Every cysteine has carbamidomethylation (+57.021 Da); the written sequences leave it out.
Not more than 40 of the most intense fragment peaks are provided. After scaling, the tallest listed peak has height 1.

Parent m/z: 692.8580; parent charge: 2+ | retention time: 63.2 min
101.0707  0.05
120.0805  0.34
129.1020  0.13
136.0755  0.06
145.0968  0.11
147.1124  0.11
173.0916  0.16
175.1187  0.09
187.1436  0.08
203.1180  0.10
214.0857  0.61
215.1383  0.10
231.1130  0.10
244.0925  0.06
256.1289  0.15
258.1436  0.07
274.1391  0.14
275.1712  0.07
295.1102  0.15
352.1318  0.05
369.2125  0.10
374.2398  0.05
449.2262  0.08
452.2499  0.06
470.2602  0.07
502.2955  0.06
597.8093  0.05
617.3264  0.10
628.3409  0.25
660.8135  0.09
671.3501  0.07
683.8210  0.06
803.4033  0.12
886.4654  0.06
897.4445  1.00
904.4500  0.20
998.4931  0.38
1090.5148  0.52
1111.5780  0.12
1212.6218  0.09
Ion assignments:
| m/z | ion |
|---|---|
| 175.12 | y1 |
| 671.35 | y5 |
| 897.44 | y7 |
| 449.23 | y7 2+ |
| 998.49 | y8 |
| 1111.58 | y9 |
| 1212.62 | y10 |
| 173.09 | b2 |
| 274.14 | b3 |
| 597.81 | y10-H2O 2+ |
| 256.13 | b3-H2O |
| 369.21 | b4-H2O |
| 470.26 | b5-H2O |
| 145.10 | a2 |
| 187.14 | int(TL-CO) |
| 215.14 | int(TL) |
| 136.08 | imm(Y) |
Matches:
1. TATLTPEYYAVR (confidence 99%)
Modified residues: none | Precursor mass error: -1.4 ppm | Share of listed intensity explained: 45% | Bond coverage: 6 of 11 | Precursor neutral mass: 1383.701 Da
Likely co-fragmented peptide: FM[Oxidation]GETWDQVQK, 2+, precursor 692.81. Ions: y1 147.11, y2 275.17, b2 295.11, b3 352.13, y3 374.24, y4 502.30, y5 617.33, y6 803.40, y7 904.45, y9 1090.51

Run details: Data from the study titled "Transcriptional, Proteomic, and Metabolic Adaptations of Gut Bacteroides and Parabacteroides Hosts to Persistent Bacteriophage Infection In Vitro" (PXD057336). Proteins were cut into peptides with trypsin. Mass spectrometer: Orbitrap Exploris 480. Fragmentation method: HCD.